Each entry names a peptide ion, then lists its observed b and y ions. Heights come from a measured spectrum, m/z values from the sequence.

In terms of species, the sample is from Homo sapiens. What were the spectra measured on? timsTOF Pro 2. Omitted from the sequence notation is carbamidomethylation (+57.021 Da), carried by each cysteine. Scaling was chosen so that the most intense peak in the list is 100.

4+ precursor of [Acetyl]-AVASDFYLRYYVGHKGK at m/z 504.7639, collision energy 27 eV
526.310;49% <y5>
554.307;47% <y9++>
610.849;77% <y10++>
625.378;88% <y6>
692.380;100% <y11++>
765.914;80% <y12++>
823.428;89% <y13++>
866.944;68% <y14++>
902.462;64% <y15++>
1220.690;49% <y10>

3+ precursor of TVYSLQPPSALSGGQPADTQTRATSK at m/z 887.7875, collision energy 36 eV
364.187;31% <b3>
451.219;33% <b4>
564.303;42% <b5>
692.361;47% <b6>
789.414;23% <b7>
809.413;25% <y16++>
888.448;54% <y18++>
892.485;9% <y8>
936.974;39% <y19++>
985.501;100% <y20++>
1049.530;18% <y21++>
1106.072;33% <y22++>
1149.588;67% <y23++>
1175.601;18% <y11>
1231.120;21% <y24++>

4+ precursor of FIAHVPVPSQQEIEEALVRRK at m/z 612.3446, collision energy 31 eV
261.160;33% <b2>
303.214;62% <y2>
333.192;60% <b6++>
469.256;45% <b4>
500.799;84% <y8++>
557.341;62% <y9++>
568.324;58% <b5>
621.862;51% <y10++>
665.377;38% <b6>
685.891;100% <y11++>
742.505;51% <y6>
749.920;74% <y12++>
764.445;65% <b7>
793.436;66% <y13++>
841.963;47% <y14++>
861.498;44% <b8>
871.547;43% <y7>
940.023;48% <y16++>
948.530;45% <b9>
1076.589;41% <b10>

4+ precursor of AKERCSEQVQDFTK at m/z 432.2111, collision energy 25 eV
248.160;53% <y2>
366.677;79% <b6++>
395.229;13% <y3>
431.198;54% <b7++>
433.224;22% <y7++>
495.227;100% <b8++>
510.256;60% <y4>
544.761;75% <b9++>
621.277;35% <y10++>
638.314;40% <y5>
645.314;18% <b5>
699.328;31% <y11++>
732.346;50% <b6>
790.362;14% <b13++>
861.388;54% <b7>
989.447;51% <b8>